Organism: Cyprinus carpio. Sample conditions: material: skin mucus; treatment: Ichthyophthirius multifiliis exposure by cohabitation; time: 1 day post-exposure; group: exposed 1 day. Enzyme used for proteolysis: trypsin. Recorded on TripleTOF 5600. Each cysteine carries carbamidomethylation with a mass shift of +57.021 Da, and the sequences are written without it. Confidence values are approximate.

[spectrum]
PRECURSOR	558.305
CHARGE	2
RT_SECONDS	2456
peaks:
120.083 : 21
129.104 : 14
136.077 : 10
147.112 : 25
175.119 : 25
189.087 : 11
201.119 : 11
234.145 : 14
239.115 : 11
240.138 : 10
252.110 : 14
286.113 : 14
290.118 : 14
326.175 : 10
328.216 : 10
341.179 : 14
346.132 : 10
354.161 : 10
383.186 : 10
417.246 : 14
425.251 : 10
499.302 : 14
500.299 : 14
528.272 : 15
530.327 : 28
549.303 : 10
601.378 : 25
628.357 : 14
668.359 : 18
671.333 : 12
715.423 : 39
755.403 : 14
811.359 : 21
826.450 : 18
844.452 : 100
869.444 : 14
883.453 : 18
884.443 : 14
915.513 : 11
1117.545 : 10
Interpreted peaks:
* 175.119 = y1+
* 383.186 = b4-H2O+
* 417.246 = y3+
* 530.327 = y4+
* 549.303 = prec-H2O++
* 601.378 = y5+
* 715.423 = y6+
* 826.450 = y7-H2O+
* 844.452 = y7+
Top candidate: TGIENALLER (99%)
Chemical formula: C47H82N14O17
Matched intensity: 39%
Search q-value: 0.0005
Measured neutral mass: 1114.595 Da
Order not fixed by the main ion series: T1-I3, L8-E9